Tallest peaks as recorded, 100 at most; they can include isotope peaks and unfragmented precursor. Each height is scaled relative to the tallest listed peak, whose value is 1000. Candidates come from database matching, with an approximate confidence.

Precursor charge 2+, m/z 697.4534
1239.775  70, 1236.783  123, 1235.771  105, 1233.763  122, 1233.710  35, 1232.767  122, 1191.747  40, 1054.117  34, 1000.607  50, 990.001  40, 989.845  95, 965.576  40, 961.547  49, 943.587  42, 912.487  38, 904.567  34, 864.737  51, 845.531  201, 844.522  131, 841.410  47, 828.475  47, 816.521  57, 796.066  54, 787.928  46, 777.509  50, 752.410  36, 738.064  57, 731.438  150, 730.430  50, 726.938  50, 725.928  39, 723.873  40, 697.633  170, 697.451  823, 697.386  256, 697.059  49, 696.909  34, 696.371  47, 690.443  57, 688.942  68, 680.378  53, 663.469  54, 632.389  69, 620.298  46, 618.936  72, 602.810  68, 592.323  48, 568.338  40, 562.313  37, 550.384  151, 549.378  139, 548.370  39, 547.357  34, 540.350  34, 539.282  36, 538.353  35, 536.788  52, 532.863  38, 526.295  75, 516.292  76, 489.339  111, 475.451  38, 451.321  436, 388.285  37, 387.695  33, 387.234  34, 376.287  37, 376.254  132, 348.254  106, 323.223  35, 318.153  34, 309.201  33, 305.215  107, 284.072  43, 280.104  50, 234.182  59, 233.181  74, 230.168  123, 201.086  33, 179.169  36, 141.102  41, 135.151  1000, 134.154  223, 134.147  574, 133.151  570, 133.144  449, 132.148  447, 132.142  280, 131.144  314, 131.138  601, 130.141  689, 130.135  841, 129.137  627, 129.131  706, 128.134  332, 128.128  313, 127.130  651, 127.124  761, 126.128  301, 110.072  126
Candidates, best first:
- (+304.21)-ALQNLVK(+304.21) [almost certain, 98%]
Molecular formula: C51[13C]14H114N12[15N]4O16 | Theoretical neutral mass: 1392.8950 Da | Error: -2.0 ppm | Matched intensity: 74% | Species: Homo sapiens | Cleavage: one end was not made by the enzyme
Ions assigned: 126.128 (tag reporter), 127.124 (tag reporter), 127.130 (tag reporter), 128.128 (tag reporter), 128.134 (tag reporter), 129.131 (tag reporter), 129.137 (tag reporter), 130.135 (tag reporter), 130.141 (tag reporter), 131.138 (tag reporter), 131.144 (tag reporter), 132.142 (tag reporter), 132.148 (tag reporter), 133.144 (tag reporter), 133.151 (tag reporter), 134.147 (tag reporter), 134.154 (tag reporter), 135.151 (tag reporter), 305.215 (cleaved tag), 348.254 (a1), 376.254 (b1), 451.321 (y1), 489.339 (b2), 550.384 (y2), 663.469 (y3), 688.942 (precursor-NH3++), 697.451 (precursor++), 731.438 (b4), 777.509 (y4), 816.521 (a5), 844.522 (b5), 943.587 (b6)

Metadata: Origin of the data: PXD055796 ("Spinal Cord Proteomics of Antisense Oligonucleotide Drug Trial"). Source species: Homo sapiens. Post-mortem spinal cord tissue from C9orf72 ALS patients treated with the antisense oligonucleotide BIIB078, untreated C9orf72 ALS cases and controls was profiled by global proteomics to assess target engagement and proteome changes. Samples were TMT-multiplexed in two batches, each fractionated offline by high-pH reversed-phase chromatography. Sample conditions: run type: fraction series; material: spinal cord tissue; extract: high-pH reversed-phase peptide fraction; fraction: 24. Cleavage enzyme: trypsin. For these measurements the instrument was Orbitrap Astral and fragmentation was done by HCD.